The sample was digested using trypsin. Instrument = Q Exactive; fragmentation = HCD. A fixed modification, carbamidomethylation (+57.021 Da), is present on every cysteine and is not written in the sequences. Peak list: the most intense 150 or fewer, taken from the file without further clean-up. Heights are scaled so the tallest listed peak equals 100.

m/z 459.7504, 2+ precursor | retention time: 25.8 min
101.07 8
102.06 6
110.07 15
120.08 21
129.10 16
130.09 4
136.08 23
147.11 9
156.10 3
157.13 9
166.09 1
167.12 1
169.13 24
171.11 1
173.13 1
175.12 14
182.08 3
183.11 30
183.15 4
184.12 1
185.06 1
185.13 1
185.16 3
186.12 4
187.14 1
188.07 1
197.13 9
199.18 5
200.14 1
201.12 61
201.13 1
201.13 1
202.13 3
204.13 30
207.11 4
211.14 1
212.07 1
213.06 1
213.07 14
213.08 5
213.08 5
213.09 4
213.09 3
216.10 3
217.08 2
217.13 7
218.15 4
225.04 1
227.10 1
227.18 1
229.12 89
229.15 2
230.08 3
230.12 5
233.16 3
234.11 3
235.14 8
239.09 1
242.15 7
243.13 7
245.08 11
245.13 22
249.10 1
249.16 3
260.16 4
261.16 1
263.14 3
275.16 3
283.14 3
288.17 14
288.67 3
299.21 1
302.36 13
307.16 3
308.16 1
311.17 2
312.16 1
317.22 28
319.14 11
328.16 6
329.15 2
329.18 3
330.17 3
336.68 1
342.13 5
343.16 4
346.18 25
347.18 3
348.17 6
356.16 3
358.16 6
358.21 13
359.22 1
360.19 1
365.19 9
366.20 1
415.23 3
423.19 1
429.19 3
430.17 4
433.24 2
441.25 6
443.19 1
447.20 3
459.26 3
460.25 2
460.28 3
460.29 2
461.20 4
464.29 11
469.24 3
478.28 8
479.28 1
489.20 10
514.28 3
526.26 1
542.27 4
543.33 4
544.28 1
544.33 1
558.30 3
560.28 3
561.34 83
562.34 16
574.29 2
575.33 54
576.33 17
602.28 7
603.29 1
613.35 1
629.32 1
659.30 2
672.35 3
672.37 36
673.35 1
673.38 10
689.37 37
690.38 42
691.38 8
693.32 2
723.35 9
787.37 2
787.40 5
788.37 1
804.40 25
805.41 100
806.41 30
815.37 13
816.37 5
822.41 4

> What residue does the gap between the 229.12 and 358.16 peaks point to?
The difference is 129.04, which corresponds to glutamate (E), residue mass 129.04.

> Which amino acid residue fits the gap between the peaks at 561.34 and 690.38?
Peak-to-peak difference 129.04; matches glutamate (E), residue mass 129.04.

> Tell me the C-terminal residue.
Lysine, K.

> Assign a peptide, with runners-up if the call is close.
IDEPFLGK, confident, 99%

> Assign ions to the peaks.
imm E at 102.06, imm F at 120.08, y1-18 at 129.10, y1-17 at 130.09, y1 at 147.11, int(LG) at 171.11, y2-18 at 186.12, a2 at 201.12, a2 M+1 at 202.13, y2 at 204.13, int(DE-28) at 217.08, int(PF-28) at 217.13, int(EP) at 227.10, b2 at 229.12, b2 M+1 at 230.12, int(FL-28) at 233.16, int(DE) at 245.08, int(PF) at 245.13, int(FL) at 261.16, y3-18 at 299.21, y3 at 317.22, a3 at 330.17, int(DEP) at 342.13, b3 at 358.16, int(PFL) at 358.21, int(PFL) M+1 at 359.22, int(PFLG) at 415.23, y4 at 464.29, int(DEPF) at 489.20, y5 at 561.34, y5 M+1 at 562.34, a5 at 574.29, b5 at 602.28, b5 M+1 at 603.29, y6-18 at 672.37, y6-18 M+1 at 673.38, y6 at 690.38, y6 M+1 at 691.38, y7-18 at 787.40, y7 at 805.41, y7 M+1 at 806.41

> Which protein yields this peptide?
Efflux RND transporter periplasmic adaptor subunit (C3928_03965, A0A2S6F3G3), residues 201 to 208; number of other genes with the same peptide: 1.